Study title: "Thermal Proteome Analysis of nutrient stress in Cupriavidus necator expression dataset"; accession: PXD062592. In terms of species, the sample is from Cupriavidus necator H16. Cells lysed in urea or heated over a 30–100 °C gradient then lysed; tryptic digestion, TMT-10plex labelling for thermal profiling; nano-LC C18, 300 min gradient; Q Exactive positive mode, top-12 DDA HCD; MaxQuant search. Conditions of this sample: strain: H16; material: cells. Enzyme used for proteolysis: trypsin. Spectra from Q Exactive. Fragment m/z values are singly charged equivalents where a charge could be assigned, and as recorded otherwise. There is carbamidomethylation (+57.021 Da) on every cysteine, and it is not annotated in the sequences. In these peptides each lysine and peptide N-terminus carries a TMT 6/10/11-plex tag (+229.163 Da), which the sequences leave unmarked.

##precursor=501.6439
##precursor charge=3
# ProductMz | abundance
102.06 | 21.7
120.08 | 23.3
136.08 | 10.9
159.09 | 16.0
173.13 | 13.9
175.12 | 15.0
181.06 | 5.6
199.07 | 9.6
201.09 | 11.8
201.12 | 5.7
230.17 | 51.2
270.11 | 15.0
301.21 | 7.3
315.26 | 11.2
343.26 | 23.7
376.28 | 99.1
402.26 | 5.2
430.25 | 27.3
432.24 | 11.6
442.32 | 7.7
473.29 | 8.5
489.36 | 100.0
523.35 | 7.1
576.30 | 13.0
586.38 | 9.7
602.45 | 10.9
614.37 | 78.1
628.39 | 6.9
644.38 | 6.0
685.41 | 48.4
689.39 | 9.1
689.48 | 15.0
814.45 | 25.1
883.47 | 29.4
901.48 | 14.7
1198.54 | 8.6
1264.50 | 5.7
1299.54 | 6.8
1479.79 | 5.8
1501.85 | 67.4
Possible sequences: {"AEAIAESLLK": "99%"}
Formula: C62[13C]8H121N13[15N]2O20; Calculated monoisotopic mass: 1501.9121 Da; Error: -1.5 ppm; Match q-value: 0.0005; Order not fixed by the main ion series: A3-I4
Interpreted peaks:
mz,ion
102.06,imm E
173.13,int SL-28
201.09,int EA
201.12,int SL
230.17,intact tag
301.21,b1
376.28,y1
402.26,a2
430.25,b2
473.29,a3
489.36,y2
586.38,a4
602.45,y3
614.37,b4
685.41,b5
689.48,y4
814.45,b6
883.47,b7-18
901.48,b7